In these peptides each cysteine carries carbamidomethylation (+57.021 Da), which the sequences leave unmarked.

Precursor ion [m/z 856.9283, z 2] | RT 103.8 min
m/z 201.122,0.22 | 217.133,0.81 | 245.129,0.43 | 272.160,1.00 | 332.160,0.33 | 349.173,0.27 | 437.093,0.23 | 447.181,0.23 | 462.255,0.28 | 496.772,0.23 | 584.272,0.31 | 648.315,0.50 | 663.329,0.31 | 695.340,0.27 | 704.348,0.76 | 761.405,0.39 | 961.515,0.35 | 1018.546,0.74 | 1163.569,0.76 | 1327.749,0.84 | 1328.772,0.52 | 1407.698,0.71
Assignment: SAFPFSDK(+72.02)LGELSDK [90%]
Modifications: lactylation on K8
Monoisotopic mass: 1711.8305 Da
Precursor mass error: +6.7 ppm
Share of listed intensity explained: 58%
Backbone bonds with an ion: 7 of 14
Neutral mass: 1711.842 Da
Order not fixed by the main ion series: S1-F3, P4-F5, S6-D7, G10-E11, S13-K15
Marked peaks: 349.173 y3, 462.255 y4, 648.315 y6, 761.405 y7, 961.515 y8, 1163.569 y10, 1407.698 y12, 704.348 y12++, 695.340 y12-H2O++, 201.122 internal-LS, 217.133 internal-FP-CO, 245.129 internal-FP, 332.160 internal-PFS

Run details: In terms of species, the sample is from Homo sapiens. HepG2 cell lysates were digested in solution with trypsin. Peptides were enriched with pan anti-Kla or pan anti-Kac antibody beads in NETN buffer, eluted with 0.1% TFA, and analysed label-free on a Q Exactive HF. The sample: strain: HepG2; material: cells; health: hepatoblastoma; genotype: wild type; extract: lysine lactylation peptide enrichment (pan anti-Kla). The protein sample was treated with trypsin for digestion. MS instrument: Q Exactive HF | fragmentation: HCD.